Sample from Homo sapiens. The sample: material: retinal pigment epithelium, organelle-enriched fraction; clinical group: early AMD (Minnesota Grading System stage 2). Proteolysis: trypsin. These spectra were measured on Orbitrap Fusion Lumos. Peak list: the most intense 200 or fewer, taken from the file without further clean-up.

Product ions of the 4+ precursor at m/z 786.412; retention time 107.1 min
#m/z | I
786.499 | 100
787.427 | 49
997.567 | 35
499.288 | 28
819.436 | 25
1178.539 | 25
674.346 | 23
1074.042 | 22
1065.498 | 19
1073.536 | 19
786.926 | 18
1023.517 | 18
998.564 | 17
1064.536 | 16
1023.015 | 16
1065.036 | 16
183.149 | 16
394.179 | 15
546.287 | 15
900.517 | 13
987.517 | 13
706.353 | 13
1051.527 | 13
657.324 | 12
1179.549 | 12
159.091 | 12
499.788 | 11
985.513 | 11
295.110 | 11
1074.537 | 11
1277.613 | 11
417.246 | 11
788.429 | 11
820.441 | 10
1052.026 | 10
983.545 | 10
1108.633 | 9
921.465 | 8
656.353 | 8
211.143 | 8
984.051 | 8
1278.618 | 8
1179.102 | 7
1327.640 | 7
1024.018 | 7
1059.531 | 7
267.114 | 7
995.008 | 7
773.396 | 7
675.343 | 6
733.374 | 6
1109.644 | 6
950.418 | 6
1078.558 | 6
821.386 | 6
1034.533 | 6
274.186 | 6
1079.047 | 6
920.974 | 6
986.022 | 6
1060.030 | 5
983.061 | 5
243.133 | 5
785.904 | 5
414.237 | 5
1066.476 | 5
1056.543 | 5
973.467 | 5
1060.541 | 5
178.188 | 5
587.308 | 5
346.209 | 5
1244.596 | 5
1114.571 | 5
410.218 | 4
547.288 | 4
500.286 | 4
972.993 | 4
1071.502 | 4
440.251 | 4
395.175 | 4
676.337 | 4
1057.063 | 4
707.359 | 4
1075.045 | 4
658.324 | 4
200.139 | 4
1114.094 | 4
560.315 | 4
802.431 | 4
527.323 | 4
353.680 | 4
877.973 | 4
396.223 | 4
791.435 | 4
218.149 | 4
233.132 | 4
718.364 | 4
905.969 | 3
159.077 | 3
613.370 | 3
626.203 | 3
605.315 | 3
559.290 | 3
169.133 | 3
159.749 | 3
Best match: TPLQHELPAWSERPPTFGTPLLQEAQAK
Probability: 99%
Modifications: none; Formula: C143H220N38O42; Monoisotopic mass: 3141.6247 Da; Intensity explained: 48%; Stretches of unproven order: T1-Q4, H5-E6, S11-R13, P14-T16, F17-G18, A27-K28
Annotation:
159.077: GT internal
159.091: imm(W)
183.149: PL-CO internal
200.139: y2-H2O
211.143: PL internal
218.149: y2
243.133: EL internal
346.209: y3
353.680: b6 2+
410.218: b7 2+
417.246: y4
440.251: b4
499.288: y9 2+
499.788: y9 2+ M+1
500.286: y9 2+ M+2
546.287: y5
547.288: y5 M+1
559.290: b5-H2O
587.308: b10 2+
657.324: y6-NH3
658.324: y6-NH3 M+1
674.346: y6
675.343: y6 M+1
706.353: b6
707.359: b6 M+1
773.396: b13 2+
819.436: b7
820.441: b7 M+1
900.517: y8
920.974: b16 2+
985.513: y18 2+
986.022: y18 2+ M+1
987.517: b9
997.567: y9
998.564: y9 M+1
1023.015: b18 2+
1023.517: b18 2+ M+1
1024.018: b18 2+ M+2
1064.536: b19-H2O 2+
1065.036: b19-H2O 2+ M+1
1073.536: b19 2+
1074.042: b19 2+ M+1
1074.537: b19 2+ M+2
1075.045: b19 2+ M+3
1078.558: y19 2+
1114.094: y20 2+